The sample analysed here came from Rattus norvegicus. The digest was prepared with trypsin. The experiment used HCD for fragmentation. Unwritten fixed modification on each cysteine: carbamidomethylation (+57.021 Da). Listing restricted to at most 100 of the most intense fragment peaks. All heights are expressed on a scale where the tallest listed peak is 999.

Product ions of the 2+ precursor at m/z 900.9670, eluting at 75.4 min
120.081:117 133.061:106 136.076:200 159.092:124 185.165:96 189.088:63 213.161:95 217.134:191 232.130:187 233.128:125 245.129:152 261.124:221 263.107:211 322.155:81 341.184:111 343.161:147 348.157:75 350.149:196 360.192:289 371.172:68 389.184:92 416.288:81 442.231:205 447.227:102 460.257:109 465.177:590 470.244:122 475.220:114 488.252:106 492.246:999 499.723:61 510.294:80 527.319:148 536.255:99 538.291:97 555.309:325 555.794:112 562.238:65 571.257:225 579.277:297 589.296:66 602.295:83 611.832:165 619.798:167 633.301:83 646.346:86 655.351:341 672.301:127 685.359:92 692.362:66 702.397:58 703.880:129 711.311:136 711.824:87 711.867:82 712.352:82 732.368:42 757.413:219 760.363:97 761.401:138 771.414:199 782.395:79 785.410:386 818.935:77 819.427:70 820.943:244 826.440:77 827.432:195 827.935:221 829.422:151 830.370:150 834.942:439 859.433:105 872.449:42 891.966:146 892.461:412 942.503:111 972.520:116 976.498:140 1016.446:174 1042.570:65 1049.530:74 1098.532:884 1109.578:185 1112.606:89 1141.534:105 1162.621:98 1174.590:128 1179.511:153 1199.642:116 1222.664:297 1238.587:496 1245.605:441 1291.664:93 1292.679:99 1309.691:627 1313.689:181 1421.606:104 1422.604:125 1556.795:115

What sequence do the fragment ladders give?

Neutral mass 1799.919 Da (precursor m/z 900.9670, 2+).

y series, read from the C-terminus, starting from water plus a proton (19.018):
y1 133.061: +114.043 = N
y2 232.130: +99.069 = V
y4 492.246: +260.116 = a gap consistent with L/I + M(+15.99), or P + Y
y5 579.277: +87.031 = S
y6 692.362: +113.085 = L/I
y7 829.422: +137.060 = H
y8 942.503: +113.081 = L/I
y10 1112.606: +170.103 = a gap consistent with A + V, or G + L/I
y11 1199.642: +87.036 = S
y12 1313.689: +114.047 = N
y ion 1556.795: +243.106 = a gap consistent with D + K, or G + W
Difference between MH+ and the last y ion: 244.13 = a gap consistent with F + P, or L/I + M

b ladder as read from the N-terminus, with a proton (1.007) as the base:
b2 245.129: +244.122 = a gap consistent with F + P, or L/I + M
b4 389.184: +144.055 = a gap consistent with G + S
b5 488.252: +99.068 = V
b6 602.295: +114.043 = N
b8 760.363: +158.068 = a gap consistent with A + S, or G + T
b9 859.433: +99.070 = V
b10 972.520: +113.087 = L/I
b11 1109.578: +137.058 = H
b12 1222.664: +113.086 = L/I
b13 1309.691: +87.027 = S

Joining the ladders at b 760.363 and y 1112.606: 71.04 = A

These singly charged ions give only part of the sequence: <244.122><144.055>VNSAVLHLS<260.116>VN. Each L may be isoleucine.

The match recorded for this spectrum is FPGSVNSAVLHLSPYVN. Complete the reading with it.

The gap of 244.122 is FP, calculated 244.121.
The gap of 144.055 is GS, calculated 144.053.
The gap of 260.116 is PY, calculated 260.116.
Its calculated mass is 1799.921 Da, and the precursor gives 1799.919.

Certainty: very strong
Peak assignments:
y4	492.246
b13	1309.691
b16++	834.942
parent-NH3++	892.461
b15++	785.410
b13++	655.351
y5	579.277
b12	1222.664
int PYV	360.192
int PY	261.124
y16++ 13C	827.935
Y immonium	136.076
y16++	827.432
a2	217.134
y2	232.130
b11	1109.578
y12	1313.689
b12++	611.832
b2	245.129
y7	829.422
parent-H2O++	891.966
b14++	703.880
b7-NH3	672.301
int PY-CO	233.128
b5-H2O	470.244
F immonium	120.081
b10	972.520
y11	1199.642
y15	1556.795
y4-NH3	475.220
y8	942.503
int PGSV	341.184
a5	460.257
y1	133.061
b5	488.252
b9	859.433
int SPYV	447.227
b13-NH3	1292.679
b8	760.363
int VL-CO	185.165
int VL	213.161
b4	389.184
y10	1112.606
b13-H2O++	646.346
b6	602.295
b16-NH3++	826.440
int SPY	348.157
b4-H2O	371.172
y6	692.362
a8	732.368